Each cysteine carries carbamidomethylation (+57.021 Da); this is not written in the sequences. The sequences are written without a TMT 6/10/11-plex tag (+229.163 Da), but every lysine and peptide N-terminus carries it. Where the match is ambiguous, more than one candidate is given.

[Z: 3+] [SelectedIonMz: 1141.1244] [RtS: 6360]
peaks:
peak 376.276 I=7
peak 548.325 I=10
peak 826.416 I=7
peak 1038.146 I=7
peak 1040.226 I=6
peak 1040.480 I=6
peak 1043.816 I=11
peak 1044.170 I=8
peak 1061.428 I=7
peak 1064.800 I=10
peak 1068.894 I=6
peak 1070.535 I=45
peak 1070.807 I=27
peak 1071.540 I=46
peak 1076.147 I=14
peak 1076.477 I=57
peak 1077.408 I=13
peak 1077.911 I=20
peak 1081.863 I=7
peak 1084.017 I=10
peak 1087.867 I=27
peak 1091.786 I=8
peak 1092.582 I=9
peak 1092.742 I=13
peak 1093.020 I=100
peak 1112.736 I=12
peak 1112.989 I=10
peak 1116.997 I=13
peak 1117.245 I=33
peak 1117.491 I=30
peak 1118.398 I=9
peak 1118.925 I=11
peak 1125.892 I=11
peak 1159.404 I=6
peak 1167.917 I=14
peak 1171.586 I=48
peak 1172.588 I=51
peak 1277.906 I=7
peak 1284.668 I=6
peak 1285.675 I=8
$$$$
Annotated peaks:
| m/z | ion |
|---|---|
| 376.28 | y1 |
| 548.33 | y3 |
| 826.42 | y5 |
| 1070.54 | y7 |
| 1071.54 | y7 iso1 |
| 1125.89 | b17^2 |
| 1167.92 | b18-17^2 |
| 1171.59 | y8 |
| 1172.59 | y8 iso1 |
| 1284.67 | y9 |
| 1285.68 | y9 iso1 |
Top hit: HNNNNNNNS[+79.9663]S[+79.9663]GDNS[+79.9663]NAITPFYDGDK 70%
Observed mass: 3420.351 Da

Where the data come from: Species of origin: Plasmodium falciparum 3D7. Sample details: strain: 3D7 DiCre PP7-HA:loxP; material: schizonts (saponin-lysed parasite pellet); medium: RPMI 1640 with Albumax II in human erythrocytes; extract: SMOAC phosphopeptide enrichment, basic reversed-phase fractionation; tmt channels: vehicle (DMSO) vs rapamycin-induced PP7 disruption, 5 each; fraction: fraction 4. Digestion was done with trypsin. Setup: Orbitrap Eclipse, CID.